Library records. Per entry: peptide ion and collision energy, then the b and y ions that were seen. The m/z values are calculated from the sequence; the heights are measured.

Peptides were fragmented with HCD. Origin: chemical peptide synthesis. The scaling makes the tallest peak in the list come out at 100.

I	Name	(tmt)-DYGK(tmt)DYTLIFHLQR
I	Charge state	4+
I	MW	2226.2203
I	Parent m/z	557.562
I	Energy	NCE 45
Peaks
175.119,22 (y1)
277.164,12 (y4^2+)
303.178,11 (y2)
345.197,13 (b1)
350.698,2 (y5^2+)
416.262,25 (y3)
461.774,14 (b4^2+)
508.260,6 (b2)
519.287,100 (b5^2+)
553.320,23 (y4)
565.282,3 (b3)
600.819,24 (b6^2+)
628.351,2 (y13^3+)
651.343,29 (b7^2+)
700.389,25 (y5)
707.885,8 (b8^2+)
764.427,2 (b9^2+)
813.473,9 (y6)
926.557,2 (y7)
1027.605,1 (y8)
1037.567,2 (b5)
1200.630,1 (b6)

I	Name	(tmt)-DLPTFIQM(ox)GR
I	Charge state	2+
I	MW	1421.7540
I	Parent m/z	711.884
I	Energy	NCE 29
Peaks
175.119,19 (y1)
232.140,9 (y2)
345.197,100 (b1)
379.176,3 (y3)
458.281,80 (b2)
483.247,3 (y8^2+)
507.234,3 (y4)
555.334,2 (b3)
620.318,3 (y5)
656.382,13 (b4)
767.387,2 (y6)
803.450,23 (b5)
868.435,2 (y7)
916.534,18 (b6)
965.487,27 (y8)
1044.593,9 (b7)
1078.571,11 (y9)
1248.650,1 (b9)

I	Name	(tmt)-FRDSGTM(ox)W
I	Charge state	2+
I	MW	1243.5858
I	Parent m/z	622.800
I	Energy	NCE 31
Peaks
205.097,51 (y1)
352.133,24 (y2)
368.203,15 (b4^2+)
377.239,6 (b1)
396.714,7 (b5^2+)
447.238,43 (b6^2+)
453.180,3 (y3)
520.755,100 (b7^2+)
597.234,11 (y5)
648.367,44 (b3)
735.399,3 (b4)
792.420,9 (b5)
893.468,23 (b6)
1040.503,12 (b7)

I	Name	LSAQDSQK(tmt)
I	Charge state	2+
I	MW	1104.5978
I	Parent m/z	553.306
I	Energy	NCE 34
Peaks
201.123,21 (b2)
376.276,64 (y1)
400.219,13 (b4)
417.730,24 (y5^2+)
453.248,12 (y6^2+)
504.334,35 (y2)
515.246,15 (b5)
591.366,76 (y3)
706.393,100 (y4)
834.452,21 (y5)
905.489,9 (y6)

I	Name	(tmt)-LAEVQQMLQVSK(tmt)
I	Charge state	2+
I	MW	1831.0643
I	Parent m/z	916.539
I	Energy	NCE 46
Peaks
343.254,58 (b1)
376.276,20 (y1)
414.291,51 (b2)
463.308,26 (y2)
543.334,100 (b3)
562.376,12 (y3)
642.402,31 (b4)
690.435,6 (y4)
770.461,26 (b5)
803.519,5 (y5)
898.520,20 (b6)
934.559,2 (y6)
1029.560,6 (b7)
1142.644,2 (b8)

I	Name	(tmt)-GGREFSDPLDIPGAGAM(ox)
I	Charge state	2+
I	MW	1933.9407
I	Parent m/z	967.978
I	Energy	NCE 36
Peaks
166.053,16 (y1)
237.090,6 (y2)
287.192,2 (b1)
294.112,6 (y3)
365.149,5 (y4)
422.170,3 (y5)
500.314,2 (b3)
519.223,50 (y6)
538.272,3 (b8^2+)
594.814,5 (b9^2+)
629.357,3 (b4)
632.307,7 (y7)
652.328,100 (b10^2+)
708.870,15 (b11^2+)
757.396,12 (b12^2+)
785.907,9 (b13^2+)
821.425,7 (b14^2+)
849.936,7 (b15^2+)
863.457,3 (b6)
885.455,4 (b16^2+)
978.484,98 (b7)
1188.621,4 (b9)
1303.648,82 (b10)
1416.732,12 (b11)

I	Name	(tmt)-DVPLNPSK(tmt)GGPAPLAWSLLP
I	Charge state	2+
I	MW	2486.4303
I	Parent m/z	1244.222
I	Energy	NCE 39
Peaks
116.071,5 (y1)
229.155,3 (y2)
345.197,100 (b1)
444.266,83 (b2)
541.318,15 (b3)
654.402,20 (b4)
712.419,32 (b10^2+)
760.945,6 (b11^2+)
768.445,47 (b5)
796.464,88 (b12^2+)
844.990,9 (b13^2+)
865.498,3 (b6)
901.532,61 (b14^2+)
937.051,65 (b15^2+)
952.530,6 (b7)
1030.091,19 (b16^2+)
1064.614,25 (y10)
1073.607,20 (b17^2+)
1121.635,10 (y11)
1130.149,8 (b18^2+)
1309.788,4 (b8)
1366.809,3 (b9)
1423.831,5 (b10)
1591.921,5 (b12)